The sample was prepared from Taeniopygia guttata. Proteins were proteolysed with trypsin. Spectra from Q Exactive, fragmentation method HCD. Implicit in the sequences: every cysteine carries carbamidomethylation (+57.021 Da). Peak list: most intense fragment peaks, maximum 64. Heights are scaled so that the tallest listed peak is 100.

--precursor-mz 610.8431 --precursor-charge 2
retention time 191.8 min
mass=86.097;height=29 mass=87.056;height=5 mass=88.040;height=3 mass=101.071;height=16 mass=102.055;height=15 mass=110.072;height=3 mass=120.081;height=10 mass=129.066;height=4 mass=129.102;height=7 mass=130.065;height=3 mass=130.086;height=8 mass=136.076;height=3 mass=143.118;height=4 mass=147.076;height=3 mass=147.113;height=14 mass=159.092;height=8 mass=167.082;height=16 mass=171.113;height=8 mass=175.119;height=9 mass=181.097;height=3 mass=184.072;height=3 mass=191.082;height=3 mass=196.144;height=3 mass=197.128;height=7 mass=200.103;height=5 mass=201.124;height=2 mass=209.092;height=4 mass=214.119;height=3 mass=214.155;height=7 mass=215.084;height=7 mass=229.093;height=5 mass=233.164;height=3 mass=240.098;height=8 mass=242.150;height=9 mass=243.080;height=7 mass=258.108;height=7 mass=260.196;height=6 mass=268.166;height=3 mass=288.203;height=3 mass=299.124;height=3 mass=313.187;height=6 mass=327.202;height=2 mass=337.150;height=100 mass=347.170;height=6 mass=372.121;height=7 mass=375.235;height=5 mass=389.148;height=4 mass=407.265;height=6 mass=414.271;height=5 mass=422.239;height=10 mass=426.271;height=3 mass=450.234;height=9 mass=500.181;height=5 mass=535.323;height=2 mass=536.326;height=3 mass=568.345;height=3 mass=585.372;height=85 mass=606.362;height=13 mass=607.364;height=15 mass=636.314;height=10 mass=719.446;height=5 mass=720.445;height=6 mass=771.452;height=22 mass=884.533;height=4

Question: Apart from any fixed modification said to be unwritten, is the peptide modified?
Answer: Yes, it is modified: cyclisation to pyroglutamate on the N-terminus.

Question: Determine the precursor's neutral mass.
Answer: Evaluating 2 × (m/z − 1.00728) gives 1219.672 Da.

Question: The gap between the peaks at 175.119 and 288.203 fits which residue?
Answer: The gap comes to 113.084. The residue that fits is leucine or isoleucine (L/I), residue mass 113.084.

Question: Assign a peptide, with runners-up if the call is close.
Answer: (-17.03)-QPQLWPLSLR - 0.99

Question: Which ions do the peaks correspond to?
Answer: 175.119 = y1; 288.203 = y2; 375.235 = y3; 585.372 = y5; 771.452 = y6; 884.533 = y7; 209.092 = b2; 337.150 = b3; 450.234 = b4; 636.314 = b5; 568.345 = y5-NH3; 191.082 = b2-H2O; 181.097 = a2; 422.239 = a4; 201.124 = int(LS); 214.155 = int(QL-CO); 242.150 = int(QL); 86.097 = imm. L/I; 101.071 = imm. Q; 159.092 = imm. W

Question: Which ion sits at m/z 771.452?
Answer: The peak at m/z 771.452 comes from y6, that is, the last 6 residues (WPLSLR), charge 1+.

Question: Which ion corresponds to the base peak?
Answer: The peak at m/z 337.150 comes from b3, that is, the first 3 residues (QPQ), charge 1+.

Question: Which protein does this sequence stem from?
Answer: Integrin subunit alpha 5 (A0A674HFH3), residues 1057 to 1066 (other genes whose proteins hold it: 1).

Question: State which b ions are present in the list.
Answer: b2, b3, b4 and b5.